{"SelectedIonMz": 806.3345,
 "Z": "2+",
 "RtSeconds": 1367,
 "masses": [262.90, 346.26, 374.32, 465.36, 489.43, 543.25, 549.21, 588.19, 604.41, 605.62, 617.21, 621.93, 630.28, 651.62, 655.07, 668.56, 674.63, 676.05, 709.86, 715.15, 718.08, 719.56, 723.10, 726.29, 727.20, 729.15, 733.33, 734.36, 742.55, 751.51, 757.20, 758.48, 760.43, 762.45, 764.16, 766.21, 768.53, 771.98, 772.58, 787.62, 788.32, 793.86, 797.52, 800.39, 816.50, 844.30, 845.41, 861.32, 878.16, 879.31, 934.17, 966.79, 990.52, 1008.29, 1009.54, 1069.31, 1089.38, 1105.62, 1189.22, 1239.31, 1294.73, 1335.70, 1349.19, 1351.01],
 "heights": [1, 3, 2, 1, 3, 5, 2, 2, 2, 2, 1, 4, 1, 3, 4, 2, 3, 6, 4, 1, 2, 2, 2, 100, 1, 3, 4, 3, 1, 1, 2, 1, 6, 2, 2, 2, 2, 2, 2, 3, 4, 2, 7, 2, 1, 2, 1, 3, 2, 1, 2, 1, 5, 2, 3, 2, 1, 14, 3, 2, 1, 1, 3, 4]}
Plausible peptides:
  VYDEDEQEDDNLK, confident, 99%
PTMs: none; Molecular formula: C66H98N16O31; Monoisotopic mass: 1610.6584 Da; Matched intensity: 11%; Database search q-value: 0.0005; From protein: GTPase Der (der, A0A4P9C473); Protein positions: 167-179
Fragment ions: 374.32 -> y3, 797.52 -> prec-H2O²⁺, 844.30 -> y7-NH3, 845.41 -> y7-NH3 13C, 1008.29 -> b8, 1105.62 -> y9

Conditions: The material is from Eubacterium maltosivorans. Conditions of this sample: material: cells; time: late exponential phase. Digest: trypsin. The peptide ions were fragmented by CID; the mass spectrometer was LTQ Orbitrap. Fragment m/z values are accurate only to about 0.5.